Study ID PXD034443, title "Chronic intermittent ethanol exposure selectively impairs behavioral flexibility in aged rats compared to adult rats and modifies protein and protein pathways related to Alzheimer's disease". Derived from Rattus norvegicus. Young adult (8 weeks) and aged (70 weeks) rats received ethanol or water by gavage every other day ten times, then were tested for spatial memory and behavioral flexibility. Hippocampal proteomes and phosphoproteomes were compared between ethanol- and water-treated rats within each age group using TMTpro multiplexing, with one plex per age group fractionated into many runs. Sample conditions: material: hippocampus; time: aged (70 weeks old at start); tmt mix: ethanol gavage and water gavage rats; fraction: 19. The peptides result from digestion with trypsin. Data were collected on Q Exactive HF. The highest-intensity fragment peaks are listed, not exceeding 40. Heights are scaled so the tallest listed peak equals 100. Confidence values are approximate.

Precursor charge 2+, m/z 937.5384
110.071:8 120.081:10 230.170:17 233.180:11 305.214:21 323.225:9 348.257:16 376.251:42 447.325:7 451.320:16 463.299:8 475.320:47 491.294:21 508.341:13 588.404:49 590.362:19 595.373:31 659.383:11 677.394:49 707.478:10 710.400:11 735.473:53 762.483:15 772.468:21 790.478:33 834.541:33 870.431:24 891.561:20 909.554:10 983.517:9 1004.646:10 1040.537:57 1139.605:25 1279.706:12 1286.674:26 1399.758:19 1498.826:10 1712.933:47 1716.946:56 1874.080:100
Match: (tmtpro)-AVLFVGLC(cam)DSGK(tmtpro)
Match probability: 0.99
Next best: -
Precursor mass error: -0.3 ppm | Matched intensity: 67% | Cleavages seen: 11 of 11 | Measured neutral mass: 1873.062 Da | Stretches of unproven order: none
Assigned peaks: imm. F at 120.081, tag ion at 305.214, a1 at 348.257, b1 at 376.251, a2 at 447.325, y1 at 451.320, b2 at 475.320, y2 at 508.341, b3 at 588.404, y3 at 595.373, a4 at 707.478, y4 at 710.400, b4 at 735.473, b5 at 834.541, y5 at 870.431, b6 at 891.561, y6 at 983.517, b7 at 1004.646, y7 at 1040.537, y8 at 1139.605, b9 at 1279.706, y9 at 1286.674, y10 at 1399.758, y11 at 1498.826, precursor at 1874.080